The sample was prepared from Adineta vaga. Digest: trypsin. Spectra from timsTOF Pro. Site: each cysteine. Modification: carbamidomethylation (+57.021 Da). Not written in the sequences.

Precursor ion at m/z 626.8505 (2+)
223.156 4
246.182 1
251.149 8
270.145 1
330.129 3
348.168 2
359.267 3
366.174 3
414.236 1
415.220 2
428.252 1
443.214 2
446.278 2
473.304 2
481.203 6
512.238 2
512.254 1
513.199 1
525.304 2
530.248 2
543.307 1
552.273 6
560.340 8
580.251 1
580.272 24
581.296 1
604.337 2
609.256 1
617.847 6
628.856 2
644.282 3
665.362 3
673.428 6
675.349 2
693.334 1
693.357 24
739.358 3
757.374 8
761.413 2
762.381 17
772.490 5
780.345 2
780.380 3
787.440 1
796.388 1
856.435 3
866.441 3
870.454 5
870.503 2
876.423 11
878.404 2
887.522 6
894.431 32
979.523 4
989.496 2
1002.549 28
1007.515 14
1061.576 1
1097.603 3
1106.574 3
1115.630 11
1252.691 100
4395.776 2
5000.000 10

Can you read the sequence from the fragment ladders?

Since the precursor at m/z 626.8505 has charge 2+, its neutral mass is 1251.686 Da.

y-ion ladder, read starting at the C-terminus, from H2O plus a proton (19.018):
y2 246.182: +227.164 = maybe K + V; order not shown
y3 359.267: +113.085 = L/I
y4 473.304: +114.037 = N
y5 560.340: +87.036 = S
y6 673.428: +113.088 = L/I
y7 772.490: +99.062 = V
y8 887.522: +115.032 = D
y9 1002.549: +115.027 = D
y10 1115.630: +113.081 = L/I
Between the last y ion and the whole peptide (MH+): 137.06 = H

Starting from a proton (1.007), the b series reads from the N-terminus:
b2 251.149: +250.142 = maybe H + L/I; order not shown
b3 366.174: +115.025 = D
b4 481.203: +115.029 = D
b5 580.272: +99.069 = V
b6 693.357: +113.085 = L/I
b7 780.380: +87.023 = S
b8 894.431: +114.051 = N
b9 1007.515: +113.084 = L/I
b10 1106.574: +99.059 = V
From the last b ion up to MH+ less water: 128.11 = K

Match: HLDDVISNLVK, calculated mass 1251.682 Da. The masses do not tell L from I, so that choice is not read from the ladders.

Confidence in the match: 0.99
Fragment ions: a2 (223.156), y2 (246.182), b2 (251.149), int DDV (330.129), b3-H2O (348.168), y3 (359.267), b3 (366.174), int VISN (414.236), int DVIS (415.220), int ISNL (428.252), int LDDV (443.214), y4 (473.304), b4 (481.203), y5-NH3 (543.307), a5 (552.273), y5 (560.340), b5 (580.272), precursor-H2O++ (617.847), a6 (665.362), y6 (673.428), b6-H2O (675.349), b6 (693.357), b7-H2O (762.381), y7 (772.490), b7 (780.380), a8 (866.441), y8-NH3 (870.503), b8-H2O (876.423), y8 (887.522), b8 (894.431), a9 (979.523), b9-H2O (989.496), y9 (1002.549), b9 (1007.515), y10-H2O (1097.603), b10 (1106.574), y10 (1115.630), precursor (1252.691)